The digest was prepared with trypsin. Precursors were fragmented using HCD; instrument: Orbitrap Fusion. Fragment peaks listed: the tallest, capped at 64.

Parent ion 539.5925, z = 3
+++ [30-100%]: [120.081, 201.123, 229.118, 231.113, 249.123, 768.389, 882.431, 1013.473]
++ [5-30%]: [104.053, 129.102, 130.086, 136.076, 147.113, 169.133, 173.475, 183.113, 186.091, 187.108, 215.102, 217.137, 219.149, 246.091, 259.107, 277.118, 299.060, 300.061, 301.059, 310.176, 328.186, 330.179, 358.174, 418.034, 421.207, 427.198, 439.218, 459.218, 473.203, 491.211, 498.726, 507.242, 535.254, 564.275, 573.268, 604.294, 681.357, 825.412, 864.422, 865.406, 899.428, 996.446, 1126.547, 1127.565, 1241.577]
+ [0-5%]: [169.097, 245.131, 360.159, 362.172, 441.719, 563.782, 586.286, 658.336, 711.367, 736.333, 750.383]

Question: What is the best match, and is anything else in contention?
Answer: EFVDLMNSK[GG]EYK
Estimated probability: 99%

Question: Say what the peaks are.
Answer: 882.43 y6, 1013.47 y7, 201.12 int(DL-CO), 768.39 y5, 249.12 a2, 120.08 Imm-F, 229.12 int(DL), 865.41 y6-NH3, 310.18 y2, 473.20 b4-H2O, 681.36 y4, 215.10 int(VD), 147.11 y1, 104.05 Imm-M, 507.24 y7++, 996.45 y7-NH3, 439.22 y3, 328.19 int(VDL), 217.14 int(LM-CO), 358.17 b3-H2O, 129.10 y1-H2O, 259.11 b2-H2O, 421.21 y3-H2O, 330.18 int(SK[GG]), 277.12 b2, 1126.55 y8, 130.09 y1-NH3, 136.08 Imm-Y, 864.42 y6-H2O, 1241.58 y9, 459.22 int(SK[GG]E), 535.25 int(K[GG]EY), 246.09 int(MN), 187.11 int(VD-CO), 491.21 b4, 604.29 b5, 498.73 y7-NH3++, 441.72 y6++, 360.16 int(DLM), 362.17 int(FVD), 245.13 int(LM), 563.78 y8++, 750.38 y5-H2O, 586.29 b5-H2O

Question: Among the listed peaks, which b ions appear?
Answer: b2, b4 and b5.

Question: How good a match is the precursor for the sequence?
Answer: The calculated value is m/z 539.5923, and the resulting error is +0.3 ppm.

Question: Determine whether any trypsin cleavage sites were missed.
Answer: None were missed.